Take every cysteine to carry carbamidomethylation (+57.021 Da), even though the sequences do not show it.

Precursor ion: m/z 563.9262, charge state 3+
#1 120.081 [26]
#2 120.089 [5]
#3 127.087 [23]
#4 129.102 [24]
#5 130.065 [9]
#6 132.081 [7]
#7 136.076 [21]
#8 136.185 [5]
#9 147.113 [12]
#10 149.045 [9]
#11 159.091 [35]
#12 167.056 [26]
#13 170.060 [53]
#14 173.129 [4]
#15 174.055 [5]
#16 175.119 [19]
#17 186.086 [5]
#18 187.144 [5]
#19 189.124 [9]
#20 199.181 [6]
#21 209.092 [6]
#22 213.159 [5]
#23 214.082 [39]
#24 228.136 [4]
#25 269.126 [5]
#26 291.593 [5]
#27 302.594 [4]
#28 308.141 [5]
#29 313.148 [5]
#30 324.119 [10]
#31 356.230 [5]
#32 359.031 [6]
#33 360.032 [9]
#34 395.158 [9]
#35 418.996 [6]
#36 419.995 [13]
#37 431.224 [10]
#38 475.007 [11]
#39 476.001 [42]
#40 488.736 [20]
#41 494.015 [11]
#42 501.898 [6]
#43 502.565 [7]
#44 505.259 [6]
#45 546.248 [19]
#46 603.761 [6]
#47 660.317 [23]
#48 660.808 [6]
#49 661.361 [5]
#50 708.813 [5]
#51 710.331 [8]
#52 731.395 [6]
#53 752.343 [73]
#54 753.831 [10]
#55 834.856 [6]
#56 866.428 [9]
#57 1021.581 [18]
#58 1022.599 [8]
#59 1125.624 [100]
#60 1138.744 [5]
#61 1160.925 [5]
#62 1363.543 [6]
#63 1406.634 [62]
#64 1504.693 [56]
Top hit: WPSLDDDRAEGCIR
Match confidence: 99%
Modified residues: only the fixed ones | Monoisotopic mass: 1688.7577 Da | Precursor error: -0.5 ppm | Matched intensity: 28% | Protein match: Dihydroxy-acid dehydratase (ilvD, Q9I6E0) | Organism: Pseudomonas aeruginosa | Order not shown by the fragments: R8-E10, G11-I13
Fragment ions: 159.09 -> immonium W | 175.12 -> y1 | 431.22 -> y7 2+ | 488.74 -> y8 2+ | 501.90 -> y13 3+ | 505.26 -> y4 | 546.25 -> y9 2+ | 603.76 -> y10 2+ | 660.32 -> y11 2+ | 752.34 -> y13 2+ | 1406.63 -> y12

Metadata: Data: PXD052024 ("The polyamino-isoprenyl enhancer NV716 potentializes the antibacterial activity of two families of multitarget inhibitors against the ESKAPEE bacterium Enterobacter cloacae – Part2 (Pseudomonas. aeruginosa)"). The biological source of the sample is Pseudomonas aeruginosa BWHPSA046. Sample details: strain: PAO1; material: total cell lysate; extract: streptavidin enrichment of desthiobiotin-clicked proteins. Digestion protease: trypsin. Instrument | Q Exactive Plus. Charge deconvolution was applied to those fragments whose charge was readable.